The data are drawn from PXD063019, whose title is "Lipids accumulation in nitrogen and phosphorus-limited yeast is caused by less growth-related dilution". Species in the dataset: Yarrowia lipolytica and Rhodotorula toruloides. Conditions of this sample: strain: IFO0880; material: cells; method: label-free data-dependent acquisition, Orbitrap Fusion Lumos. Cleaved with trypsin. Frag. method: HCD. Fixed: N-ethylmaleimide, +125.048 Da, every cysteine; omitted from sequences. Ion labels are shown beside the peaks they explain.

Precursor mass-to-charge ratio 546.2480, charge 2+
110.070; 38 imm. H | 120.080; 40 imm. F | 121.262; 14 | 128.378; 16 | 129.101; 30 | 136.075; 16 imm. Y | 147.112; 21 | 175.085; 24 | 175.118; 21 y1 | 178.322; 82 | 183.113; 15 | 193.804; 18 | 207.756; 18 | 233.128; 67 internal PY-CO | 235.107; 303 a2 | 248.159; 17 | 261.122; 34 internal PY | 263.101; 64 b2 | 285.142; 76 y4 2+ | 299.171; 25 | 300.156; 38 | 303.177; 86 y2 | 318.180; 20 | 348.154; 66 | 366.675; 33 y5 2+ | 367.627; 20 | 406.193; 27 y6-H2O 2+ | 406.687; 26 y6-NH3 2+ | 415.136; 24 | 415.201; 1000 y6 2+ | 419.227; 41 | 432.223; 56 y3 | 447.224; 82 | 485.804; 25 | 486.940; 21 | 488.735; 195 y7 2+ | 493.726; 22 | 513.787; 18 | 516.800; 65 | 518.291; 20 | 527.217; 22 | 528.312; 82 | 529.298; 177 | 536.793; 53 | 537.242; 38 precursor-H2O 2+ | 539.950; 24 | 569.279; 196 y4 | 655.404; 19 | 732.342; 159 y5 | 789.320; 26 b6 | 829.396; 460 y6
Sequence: DFPYHEQR
Reliability: firm
Other candidates: -
Modified residues: none; Precursor error: -1.6 ppm; Share of listed intensity explained: 73%; Specificity: one end was not made by the enzyme; Order not fixed by the main ion series: none